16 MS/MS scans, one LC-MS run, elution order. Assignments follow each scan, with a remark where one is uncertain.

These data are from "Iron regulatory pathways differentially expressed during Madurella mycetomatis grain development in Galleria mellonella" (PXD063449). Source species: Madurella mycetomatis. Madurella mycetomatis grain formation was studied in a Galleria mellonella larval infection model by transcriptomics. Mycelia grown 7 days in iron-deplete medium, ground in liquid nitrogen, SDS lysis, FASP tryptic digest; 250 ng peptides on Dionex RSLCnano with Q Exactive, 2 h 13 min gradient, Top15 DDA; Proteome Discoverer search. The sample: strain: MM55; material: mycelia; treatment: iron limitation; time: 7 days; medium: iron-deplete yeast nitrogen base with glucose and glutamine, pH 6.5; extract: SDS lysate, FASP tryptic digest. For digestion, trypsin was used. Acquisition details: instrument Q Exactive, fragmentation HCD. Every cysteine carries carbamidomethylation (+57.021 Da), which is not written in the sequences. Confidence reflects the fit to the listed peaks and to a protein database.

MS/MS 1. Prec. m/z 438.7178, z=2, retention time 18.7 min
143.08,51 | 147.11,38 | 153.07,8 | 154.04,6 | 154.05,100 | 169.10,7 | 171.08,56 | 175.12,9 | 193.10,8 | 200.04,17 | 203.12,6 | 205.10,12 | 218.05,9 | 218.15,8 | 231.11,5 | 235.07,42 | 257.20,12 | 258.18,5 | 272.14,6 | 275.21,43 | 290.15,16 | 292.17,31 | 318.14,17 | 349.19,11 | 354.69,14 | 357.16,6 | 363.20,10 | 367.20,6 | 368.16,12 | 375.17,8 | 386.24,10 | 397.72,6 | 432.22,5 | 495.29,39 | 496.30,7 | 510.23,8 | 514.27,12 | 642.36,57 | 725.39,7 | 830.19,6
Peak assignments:
m/z 642.36: y5
m/z 171.08: b2-CH4SO
m/z 275.21: y2
m/z 235.07: b2
m/z 495.29: y4
m/z 147.11: y1
m/z 318.14: b3-CH4SO
m/z 257.20: y2-H2O
m/z 368.16: int(FGY)
m/z 349.19: int(GYK)
m/z 375.17: b4-CH4SO
m/z 725.39: y6-CH4SO
m/z 357.16: b6-NH3^2
m/z 258.18: y2-NH3
Ranking:
* SM(+15.99)FGYKK - 95%
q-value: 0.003
Protein match: ADP/ATP translocase (MMYC01_202288, A0A175W8L2)
Neutral mass: 875.421 Da
Stretches of unproven order: S1-M2, G4-Y5

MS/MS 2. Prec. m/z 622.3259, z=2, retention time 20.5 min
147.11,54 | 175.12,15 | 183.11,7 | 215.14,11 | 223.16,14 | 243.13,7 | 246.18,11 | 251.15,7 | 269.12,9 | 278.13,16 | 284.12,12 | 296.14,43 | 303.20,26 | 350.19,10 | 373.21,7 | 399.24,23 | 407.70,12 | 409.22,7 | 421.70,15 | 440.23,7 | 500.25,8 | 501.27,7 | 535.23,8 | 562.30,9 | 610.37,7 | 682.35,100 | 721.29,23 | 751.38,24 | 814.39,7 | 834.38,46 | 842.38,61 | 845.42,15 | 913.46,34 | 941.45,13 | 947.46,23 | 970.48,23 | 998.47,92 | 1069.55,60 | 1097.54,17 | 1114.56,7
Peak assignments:
m/z 682.35: b6
m/z 998.47: b9
m/z 842.38: b7
m/z 1069.55: a10
m/z 147.11: y1
m/z 913.46: a8
m/z 303.20: y3
m/z 970.48: a9
m/z 399.24: b3
m/z 1097.54: b10
m/z 845.42: y8
m/z 421.70: b7^2
m/z 941.45: b8
m/z 284.12: int(PAD)
m/z 246.18: y2
m/z 215.14: a2
m/z 562.30: y5
m/z 814.39: a7
m/z 243.13: b2
m/z 440.23: int(RPAD)
m/z 501.27: y9^2
Ranking:
* IERPADCVGVK - 99%
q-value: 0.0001
Neutral mass: 1242.637 Da
Stretches of unproven order: I1-E2, P4-D6

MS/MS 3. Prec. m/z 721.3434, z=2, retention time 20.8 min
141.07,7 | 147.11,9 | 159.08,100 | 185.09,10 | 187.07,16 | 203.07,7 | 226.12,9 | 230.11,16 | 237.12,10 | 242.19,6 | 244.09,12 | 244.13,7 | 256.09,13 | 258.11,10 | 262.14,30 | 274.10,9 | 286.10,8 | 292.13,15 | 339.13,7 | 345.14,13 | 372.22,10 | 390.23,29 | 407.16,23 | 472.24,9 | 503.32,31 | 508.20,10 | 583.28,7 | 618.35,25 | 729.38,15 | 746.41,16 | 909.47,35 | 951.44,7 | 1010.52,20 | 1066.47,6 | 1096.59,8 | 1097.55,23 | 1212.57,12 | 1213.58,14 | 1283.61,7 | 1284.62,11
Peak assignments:
m/z 159.08: b2
m/z 909.47: y7
m/z 503.32: y4
m/z 262.14: y2
m/z 390.23: y3
m/z 618.35: y5
m/z 1097.55: y9
m/z 407.16: int(YQD)
m/z 1010.52: y8
m/z 187.07: int(AD)
m/z 230.11: b3
m/z 292.13: int(YQ)
m/z 729.38: y6-NH3
m/z 256.09: int(ADS-H2O)
m/z 345.14: b4
m/z 1212.57: y10
m/z 244.09: int(QD)
m/z 372.22: y3-H2O
m/z 508.20: int(TYQD)
m/z 258.11: int(AAD)
m/z 274.10: int(ADS)
m/z 472.24: int(DLKD)
m/z 147.11: y1
m/z 203.07: int(DS)
m/z 244.13: y2-H2O
m/z 1283.61: y11
m/z 141.07: b2-H2O
m/z 242.19: int(LK)
Ranking:
* SAADSTYQDLKDK - 99%
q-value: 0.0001
Protein match: Vesicle-associated protein 2-2 (MMYC01_201115, A0A175WDS2)
Neutral mass: 1440.672 Da
Stretches of unproven order: S1-A2, Y7-Q8

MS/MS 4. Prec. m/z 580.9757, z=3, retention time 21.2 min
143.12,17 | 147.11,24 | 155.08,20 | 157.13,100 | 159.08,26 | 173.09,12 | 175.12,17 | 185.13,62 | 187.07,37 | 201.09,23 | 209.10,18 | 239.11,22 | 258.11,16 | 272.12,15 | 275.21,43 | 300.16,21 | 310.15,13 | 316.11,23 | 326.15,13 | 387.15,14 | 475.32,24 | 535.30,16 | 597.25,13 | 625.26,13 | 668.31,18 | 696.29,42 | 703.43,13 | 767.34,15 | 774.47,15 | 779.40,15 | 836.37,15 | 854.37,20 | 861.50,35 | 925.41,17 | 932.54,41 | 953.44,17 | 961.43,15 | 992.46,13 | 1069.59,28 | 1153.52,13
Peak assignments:
m/z 157.13: a2
m/z 185.13: b2
m/z 275.21: y2
m/z 932.54: y9
m/z 187.07: int(AD)
m/z 861.50: y8
m/z 1069.59: y10
m/z 159.08: int(AS)
m/z 147.11: y1
m/z 475.32: y4
m/z 201.09: int(AE)
m/z 316.11: int(DAE)
m/z 239.11: int(TH)
m/z 300.16: b3
m/z 155.08: int(AT-H2O)
m/z 209.10: int(HA)
m/z 668.31: b14-H2O^2
m/z 258.11: int(ADA)
m/z 535.30: y10^2
m/z 272.12: int(AEA)
m/z 774.47: y7
m/z 387.15: int(ADAE)
m/z 310.15: int(ATH)
m/z 703.43: y6
m/z 173.09: int(AT)
Ranking:
* LADAEATHASAVESLKK - 99%
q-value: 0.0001
Protein match: Uncharacterized protein (MMYC01_209311, A0A175VU27)
Neutral mass: 1739.905 Da
Stretches of unproven order: L1-A2, A4-T7, V12-E13, S14-L15

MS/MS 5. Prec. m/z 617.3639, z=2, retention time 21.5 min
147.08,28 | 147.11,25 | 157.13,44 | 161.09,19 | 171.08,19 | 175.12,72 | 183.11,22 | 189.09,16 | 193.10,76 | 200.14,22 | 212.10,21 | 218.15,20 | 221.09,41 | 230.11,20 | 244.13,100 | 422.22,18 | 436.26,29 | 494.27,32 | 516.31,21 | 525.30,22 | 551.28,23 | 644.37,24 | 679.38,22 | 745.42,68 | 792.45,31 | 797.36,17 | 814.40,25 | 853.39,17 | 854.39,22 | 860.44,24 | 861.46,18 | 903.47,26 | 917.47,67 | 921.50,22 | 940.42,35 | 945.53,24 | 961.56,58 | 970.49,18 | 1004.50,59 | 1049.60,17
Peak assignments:
m/z 157.13: a2
m/z 792.45: y7
m/z 436.26: y4
m/z 147.11: y1
m/z 945.53: b8
m/z 551.28: y5
m/z 921.50: y8
m/z 525.30: y9^2
m/z 200.14: y2-H2O
m/z 679.38: y6
m/z 218.15: y2
m/z 1049.60: y9
Ranking:
* AIKEIKDFAAK - 99%
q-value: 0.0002
Protein match: 60S ribosomal protein L31 (MMYC01_200235, A0A175WI70)
Neutral mass: 1232.713 Da
Stretches of unproven order: A1-I2

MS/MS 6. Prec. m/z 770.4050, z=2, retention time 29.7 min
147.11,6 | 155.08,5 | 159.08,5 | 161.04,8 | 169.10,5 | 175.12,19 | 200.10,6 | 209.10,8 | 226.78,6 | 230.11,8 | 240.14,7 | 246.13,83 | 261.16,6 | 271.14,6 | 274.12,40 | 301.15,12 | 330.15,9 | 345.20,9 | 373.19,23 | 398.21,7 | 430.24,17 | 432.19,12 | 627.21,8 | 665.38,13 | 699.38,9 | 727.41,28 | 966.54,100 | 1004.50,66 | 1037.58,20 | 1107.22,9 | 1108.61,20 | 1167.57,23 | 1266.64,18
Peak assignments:
m/z 966.54: y10
m/z 727.41: y7
m/z 1037.58: y11
m/z 1108.61: y12
m/z 175.12: y1
m/z 430.24: y4
m/z 301.15: int(TQA)
m/z 432.19: b4
m/z 240.14: int(AAP)
m/z 271.14: int(QAA)
Ranking:
* MTQAAAPAAPSIPASR - 90%
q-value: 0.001
Protein match: Actin cytoskeleton-regulatory complex protein PAN1 (MMYC01_210176, A0A175VQL3)
Neutral mass: 1538.795 Da
Stretches of unproven order: M1-A4, P7-A9, P10-I12, P13-S15

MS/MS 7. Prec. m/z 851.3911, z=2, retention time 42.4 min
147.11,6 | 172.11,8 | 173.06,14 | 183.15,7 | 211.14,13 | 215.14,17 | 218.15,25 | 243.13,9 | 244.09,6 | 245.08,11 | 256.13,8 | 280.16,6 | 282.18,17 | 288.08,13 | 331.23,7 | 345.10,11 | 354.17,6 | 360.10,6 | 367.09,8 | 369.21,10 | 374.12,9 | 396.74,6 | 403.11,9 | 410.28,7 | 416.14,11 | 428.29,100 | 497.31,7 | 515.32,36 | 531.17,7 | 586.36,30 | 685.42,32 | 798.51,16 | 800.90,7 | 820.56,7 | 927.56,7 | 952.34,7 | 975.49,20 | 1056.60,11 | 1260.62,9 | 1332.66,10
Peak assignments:
m/z 428.29: y4
m/z 515.32: y5
m/z 685.42: y7
m/z 586.36: y6
m/z 218.15: y2
m/z 282.18: int(PLA)
m/z 215.14: int(EI-CO)
m/z 798.51: y8
m/z 173.06: int(GD)
m/z 211.14: int(PL)
m/z 288.08: int(DGD)
m/z 345.10: int(GDGD)
m/z 416.14: b5
m/z 245.08: int(DE)
m/z 1056.60: y10
m/z 369.21: int(ASPL)
m/z 374.12: int(DEE)
m/z 243.13: int(EI)
m/z 403.11: int(DGDD)
m/z 256.13: int(ASP)
m/z 927.56: y9
m/z 331.23: y3
m/z 183.15: int(PL-CO)
m/z 497.31: y5-H2O
m/z 531.17: b6
m/z 410.28: y4-H2O
m/z 147.11: y1
m/z 360.10: int(DDE)
m/z 244.09: b3
Ranking:
* AGDGDDDEEIVASPLAK - 99%
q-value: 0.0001
Protein match: Hsp90 chaperone protein kinase-targeting subunit (MMYC01_200273, A0A175WIM6)
Neutral mass: 1700.768 Da
Stretches of unproven order: A1-D3, G4-D5

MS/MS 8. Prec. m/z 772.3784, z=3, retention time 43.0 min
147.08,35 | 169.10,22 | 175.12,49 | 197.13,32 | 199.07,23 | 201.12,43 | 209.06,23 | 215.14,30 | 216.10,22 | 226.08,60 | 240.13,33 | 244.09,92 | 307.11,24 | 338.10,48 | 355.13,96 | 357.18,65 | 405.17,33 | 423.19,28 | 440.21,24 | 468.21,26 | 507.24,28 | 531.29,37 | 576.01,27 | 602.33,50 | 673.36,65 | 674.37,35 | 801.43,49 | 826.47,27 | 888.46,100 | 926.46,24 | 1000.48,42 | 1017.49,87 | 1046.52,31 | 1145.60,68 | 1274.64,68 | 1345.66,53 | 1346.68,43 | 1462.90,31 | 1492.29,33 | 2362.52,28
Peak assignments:
m/z 888.46: y8
m/z 355.13: b3-H2O
m/z 244.09: b2
m/z 1017.49: y9
m/z 1145.60: y10
m/z 1274.64: y11
m/z 357.18: int(NEL)
m/z 673.36: y6
m/z 226.08: b2-H2O
m/z 1345.66: y12
m/z 602.33: y5
m/z 175.12: y1
m/z 801.43: y7
m/z 1000.48: y9-NH3
m/z 531.29: y4
m/z 468.21: b4-H2O
m/z 216.10: a2
Ranking:
* ENELQDQLAEKESQAANIER - 99%
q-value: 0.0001
Protein match: Kinesin-like protein (MMYC01_200124, A0A150ASK8)
Neutral mass: 2314.113 Da
Stretches of unproven order: E1-N2, E3-L8, N17-E19

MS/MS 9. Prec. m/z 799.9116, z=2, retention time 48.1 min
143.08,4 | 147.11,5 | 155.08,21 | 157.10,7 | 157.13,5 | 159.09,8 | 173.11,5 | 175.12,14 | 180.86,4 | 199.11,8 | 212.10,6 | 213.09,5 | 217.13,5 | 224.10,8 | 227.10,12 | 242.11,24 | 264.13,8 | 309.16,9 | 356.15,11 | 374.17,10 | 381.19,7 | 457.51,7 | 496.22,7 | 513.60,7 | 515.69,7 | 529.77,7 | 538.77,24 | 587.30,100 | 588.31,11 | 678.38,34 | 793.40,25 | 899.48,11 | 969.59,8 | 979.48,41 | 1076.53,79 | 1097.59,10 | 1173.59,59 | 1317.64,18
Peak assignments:
m/z 587.30: y10^2
m/z 1076.53: y9
m/z 1173.59: y10
m/z 979.48: y8
m/z 678.38: y6
m/z 793.40: y7
m/z 538.77: y9^2
m/z 242.11: int(PGS)
m/z 155.08: int(PG)
m/z 1317.64: y12
m/z 175.12: y1
m/z 224.10: int(PGS-H2O)
m/z 159.09: immonium W
m/z 381.19: int(PPW)
m/z 529.77: y9-H2O^2
m/z 496.22: int(PPWD)
m/z 157.13: a2
Ranking:
* LAPGSPPWDSTTITR - 99%
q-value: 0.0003
Protein match: holo-[acyl-carrier-protein] synthase (MMYC01_203875, A0A175W9E4)
Neutral mass: 1597.809 Da
Stretches of unproven order: L1-P3, G4-S5, S10-T14

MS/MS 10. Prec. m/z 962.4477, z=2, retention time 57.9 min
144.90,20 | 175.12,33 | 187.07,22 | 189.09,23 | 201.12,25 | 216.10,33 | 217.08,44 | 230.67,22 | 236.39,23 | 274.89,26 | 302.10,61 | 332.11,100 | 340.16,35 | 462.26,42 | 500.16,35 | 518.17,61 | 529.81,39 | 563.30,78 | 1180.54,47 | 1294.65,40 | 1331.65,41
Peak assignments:
m/z 332.11: b3
m/z 563.30: y5
m/z 302.10: int(DDA)
m/z 518.17: b5
m/z 1180.54: y10
m/z 217.08: b2
m/z 462.26: y4
m/z 500.16: b5-H2O
m/z 189.09: a2
m/z 187.07: int(DA)
Ranking:
* TDDADLLESCLQTTDVK - 90%
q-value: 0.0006
Protein match: U3 small nucleolar RNA-associated protein 5 (MMYC01_200205, A0A175WJQ6)
Neutral mass: 1922.881 Da
Stretches of unproven order: T1-D2, A4-D5, E8-Q12, T14-K17

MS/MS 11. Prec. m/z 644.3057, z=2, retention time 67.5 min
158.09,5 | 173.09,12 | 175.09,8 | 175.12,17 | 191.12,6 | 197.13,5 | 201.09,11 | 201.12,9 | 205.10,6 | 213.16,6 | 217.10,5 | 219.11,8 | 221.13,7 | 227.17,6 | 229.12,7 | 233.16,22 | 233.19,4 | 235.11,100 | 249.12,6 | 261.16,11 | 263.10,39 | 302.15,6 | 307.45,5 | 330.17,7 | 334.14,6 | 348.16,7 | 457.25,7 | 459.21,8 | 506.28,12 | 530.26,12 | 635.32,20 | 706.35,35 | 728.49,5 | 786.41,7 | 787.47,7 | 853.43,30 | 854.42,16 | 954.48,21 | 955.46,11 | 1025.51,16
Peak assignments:
m/z 235.11: a2
m/z 263.10: b2
m/z 706.35: y6
m/z 954.48: y8
m/z 635.32: y5
m/z 175.12: y1
m/z 1025.51: y9
m/z 506.28: y4
m/z 173.09: int(AT)
m/z 201.09: int(AE)
m/z 201.12: int(VT)
m/z 219.11: int(FA)
m/z 221.13: int(TF-CO)
m/z 348.16: int(FAE)
m/z 330.17: int(EVT)
m/z 229.12: int(EV)
m/z 334.14: b3
m/z 249.12: int(TF)
m/z 191.12: int(FA-CO)
m/z 158.09: y1-NH3
Ranking:
* DFATFAEVTMR - 99%
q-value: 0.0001
Protein match: Diphosphomevalonate decarboxylase (MMYC01_208713, A0A175VSK8)
Neutral mass: 1286.597 Da
Stretches of unproven order: D1-F2, T4-F5, V8-M10

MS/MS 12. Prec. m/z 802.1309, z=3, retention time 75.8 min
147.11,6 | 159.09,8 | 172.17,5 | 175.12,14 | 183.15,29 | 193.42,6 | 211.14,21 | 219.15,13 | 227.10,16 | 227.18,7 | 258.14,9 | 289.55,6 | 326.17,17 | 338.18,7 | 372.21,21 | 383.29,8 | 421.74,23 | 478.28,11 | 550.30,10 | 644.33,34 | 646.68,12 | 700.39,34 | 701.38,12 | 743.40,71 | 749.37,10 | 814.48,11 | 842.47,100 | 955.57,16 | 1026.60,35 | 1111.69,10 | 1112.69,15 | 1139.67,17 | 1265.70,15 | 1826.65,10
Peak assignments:
m/z 842.47: b8
m/z 743.40: b7
m/z 1026.60: b10
m/z 644.33: b6
m/z 700.39: y6
m/z 183.15: int(LP-CO)
m/z 421.74: b8^2
m/z 211.14: int(LP)
m/z 372.21: b7^2
m/z 1139.67: b11
m/z 326.17: int(PEV)
m/z 227.10: int(PE)
m/z 955.57: b9
m/z 1265.70: y11
m/z 478.28: b9^2
m/z 814.48: a8
m/z 258.14: y2-H2O
m/z 227.18: int(II)
m/z 147.11: y1
Ranking:
* RSDITAVVIALPIINQPEVVEK - 90%
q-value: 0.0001
Protein match: Glucose--fructose oxidoreductase (MMYC01_205321, A0A175VYF4)
Neutral mass: 2403.371 Da
Stretches of unproven order: R1-A6, P12-Q16, P17-E21

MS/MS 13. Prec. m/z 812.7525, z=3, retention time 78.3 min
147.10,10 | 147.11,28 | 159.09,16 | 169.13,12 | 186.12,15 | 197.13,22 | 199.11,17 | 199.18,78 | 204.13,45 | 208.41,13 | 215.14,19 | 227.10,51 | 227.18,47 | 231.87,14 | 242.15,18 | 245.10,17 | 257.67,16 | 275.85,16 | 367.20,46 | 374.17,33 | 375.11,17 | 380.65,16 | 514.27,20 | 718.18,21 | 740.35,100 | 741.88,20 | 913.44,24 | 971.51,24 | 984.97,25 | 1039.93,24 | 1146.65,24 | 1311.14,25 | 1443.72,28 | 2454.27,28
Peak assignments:
m/z 740.35: y6
m/z 199.18: a2
m/z 227.10: int(PE)
m/z 227.18: b2
m/z 367.20: y3
m/z 204.13: y2
m/z 374.17: int(PEF)
m/z 147.11: y1
m/z 984.97: y16^2
m/z 514.27: y4
m/z 242.15: int(IQ)
m/z 199.11: int(PE-CO)
m/z 186.12: y2-H2O
Ranking:
* LLIQNDEEIRDMIIPEFYGK - 90%
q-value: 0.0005
Protein match: Pumilio y domain family member 6 (MMYC01_201022, A0A175WD51)
Neutral mass: 2435.236 Da
Stretches of unproven order: I3-Q4, N5-I14, P15-E16

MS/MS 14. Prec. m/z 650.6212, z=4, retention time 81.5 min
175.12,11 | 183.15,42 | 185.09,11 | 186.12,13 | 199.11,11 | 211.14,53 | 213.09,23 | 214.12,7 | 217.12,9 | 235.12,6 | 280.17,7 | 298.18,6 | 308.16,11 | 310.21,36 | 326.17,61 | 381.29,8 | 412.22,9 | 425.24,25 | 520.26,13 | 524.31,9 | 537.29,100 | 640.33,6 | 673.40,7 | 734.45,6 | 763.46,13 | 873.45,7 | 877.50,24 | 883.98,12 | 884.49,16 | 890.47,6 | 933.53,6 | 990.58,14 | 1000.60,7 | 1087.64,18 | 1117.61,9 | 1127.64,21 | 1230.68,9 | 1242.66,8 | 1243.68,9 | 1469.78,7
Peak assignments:
m/z 537.29: y4
m/z 326.17: b3
m/z 211.14: int(PL)
m/z 183.15: int(PL-CO)
m/z 310.21: int(PLV)
m/z 425.24: b4
m/z 877.50: y7
m/z 213.09: b2
m/z 1127.64: y9
m/z 884.49: y15^2+i
m/z 990.58: y8
m/z 520.26: y4-NH3
m/z 763.46: y6
m/z 186.12: int(VN-CO)
m/z 883.98: y15^2
m/z 308.16: b3-H2O
m/z 185.09: a2
m/z 199.11: int(PT)
m/z 175.12: y1
m/z 412.22: int(PTVN)
m/z 1242.66: y10
m/z 214.12: int(VN)
m/z 235.12: int(PH)
m/z 640.33: int(PTVNLD)
m/z 298.18: a3
m/z 734.45: b7
Ranking:
* DPLVPLVVPTVNLDHLNLIPHQR - 99%
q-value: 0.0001
Protein match: Aspartate-semialdehyde dehydrogenase (MMYC01_207305, A0A175VYF7)
Neutral mass: 2598.456 Da
Stretches of unproven order: D1-P2, P5-V7, P9-L13, P20-Q22

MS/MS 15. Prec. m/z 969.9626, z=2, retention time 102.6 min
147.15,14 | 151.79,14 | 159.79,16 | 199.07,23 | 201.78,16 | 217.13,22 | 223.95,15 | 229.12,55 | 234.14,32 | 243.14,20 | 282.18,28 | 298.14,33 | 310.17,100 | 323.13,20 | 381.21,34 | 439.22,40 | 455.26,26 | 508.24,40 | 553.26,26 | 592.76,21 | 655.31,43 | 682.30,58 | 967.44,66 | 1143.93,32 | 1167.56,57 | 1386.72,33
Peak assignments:
m/z 310.17: b3
m/z 967.44: y9
m/z 682.30: y6
m/z 1167.56: y11
m/z 229.12: int(VE)
m/z 655.31: b6-H2O
m/z 439.22: b4
m/z 508.24: b5-H2O
m/z 381.21: y3
m/z 234.14: y2
m/z 282.18: a3
m/z 553.26: y5
Ranking:
* (-17.03)-QVVESFVSLGLDEGDFSK - 90%
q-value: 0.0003
Protein match: Cullin-1 (MMYC01_204644, A0A175W266)
Neutral mass: 1937.911 Da
Stretches of unproven order: Q1-V3, S5-V7, S8-L9, G10-D12, G14-D15, S17-K18

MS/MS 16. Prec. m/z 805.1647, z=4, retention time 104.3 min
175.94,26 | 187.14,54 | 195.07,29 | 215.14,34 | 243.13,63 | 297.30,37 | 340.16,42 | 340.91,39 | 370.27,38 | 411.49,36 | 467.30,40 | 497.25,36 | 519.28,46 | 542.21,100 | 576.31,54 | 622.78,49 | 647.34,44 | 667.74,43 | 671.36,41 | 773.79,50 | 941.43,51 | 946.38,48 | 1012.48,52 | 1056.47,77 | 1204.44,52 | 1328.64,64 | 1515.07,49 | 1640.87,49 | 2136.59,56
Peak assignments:
m/z 1328.64: y12
m/z 187.14: a2
m/z 576.31: y6
m/z 519.28: y5
m/z 647.34: y7
m/z 340.16: int(PGGGA)
m/z 215.14: b2
Ranking:
* TLESGSIVPGGGAVETALHIYLEEFAGTVGSR - 60%
Neutral mass: 3216.630 Da